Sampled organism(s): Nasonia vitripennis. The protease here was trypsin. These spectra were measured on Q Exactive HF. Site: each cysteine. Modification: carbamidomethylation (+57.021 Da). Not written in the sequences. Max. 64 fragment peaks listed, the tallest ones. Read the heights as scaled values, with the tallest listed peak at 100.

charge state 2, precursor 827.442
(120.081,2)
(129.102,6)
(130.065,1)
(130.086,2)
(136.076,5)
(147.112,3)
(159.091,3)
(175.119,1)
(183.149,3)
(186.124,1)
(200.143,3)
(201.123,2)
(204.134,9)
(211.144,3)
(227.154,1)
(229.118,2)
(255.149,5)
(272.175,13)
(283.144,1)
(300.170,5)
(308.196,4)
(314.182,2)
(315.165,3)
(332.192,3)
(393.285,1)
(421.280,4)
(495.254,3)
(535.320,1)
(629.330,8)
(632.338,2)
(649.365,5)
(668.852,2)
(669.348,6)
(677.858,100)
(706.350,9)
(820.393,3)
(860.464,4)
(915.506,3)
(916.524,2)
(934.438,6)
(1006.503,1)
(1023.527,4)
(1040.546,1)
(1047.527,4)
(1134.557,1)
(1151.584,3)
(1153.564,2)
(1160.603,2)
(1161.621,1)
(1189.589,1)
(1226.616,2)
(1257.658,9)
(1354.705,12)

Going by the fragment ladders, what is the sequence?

The neutral mass calculated from the precursor m/z 827.442 and charge 2+ is 1652.869 Da.

We read the y series from the C-terminus, starting from water plus a proton (19.018):
y1 147.112: +128.094 = K
y2 204.134: +57.022 = G
y3 332.192: +128.058 = Q
y4 495.254: +163.062 = Y
y6 706.350: +211.096 = maybe N + P; order not shown
y7 820.393: +114.043 = N
y8 934.438: +114.045 = N
y9 1047.527: +113.089 = L/I
y10 1160.603: +113.076 = L/I
y11 1257.658: +97.055 = P
y12 1354.705: +97.047 = P
Beyond the last y ion, up to the whole peptide (MH+): 299.17 = maybe L/I + W; order not shown

The steps fix {299.17}PPLLNN{211.096}YQGK, where a mass stands for residues that they leave open. Any L could be I.

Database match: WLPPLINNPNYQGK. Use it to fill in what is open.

299.17 Da is WL, whose residues add up to 299.163.
211.096 Da is PN, whose residues add up to 211.096.
Peptide mass: 1652.867 Da (calculated).

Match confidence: 0.99
Annotation: {"y1-18": 129.102, "y1-17": 130.086, "imm. Y": 136.076, "y1": 147.112, "imm. W": 159.091, "internal LP-28": 183.149, "y2-18": 186.124, "y2": 204.134, "internal LP": 211.144, "a2": 272.175, "b2": 300.170, "internal LPP": 308.196, "y3-18": 314.182, "y3-17": 315.165, "y3": 332.192, "internal LPPL": 421.280, "y4": 495.254, "internal PPLIN": 535.320, "y11^2": 629.330, "internal PPLINN": 649.365, "y12-17^2": 669.348, "y12^2": 677.858, "y6": 706.350, "y7": 820.393, "y8": 934.438, "y9": 1047.527, "y10": 1160.603, "y11": 1257.658, "y12": 1354.705}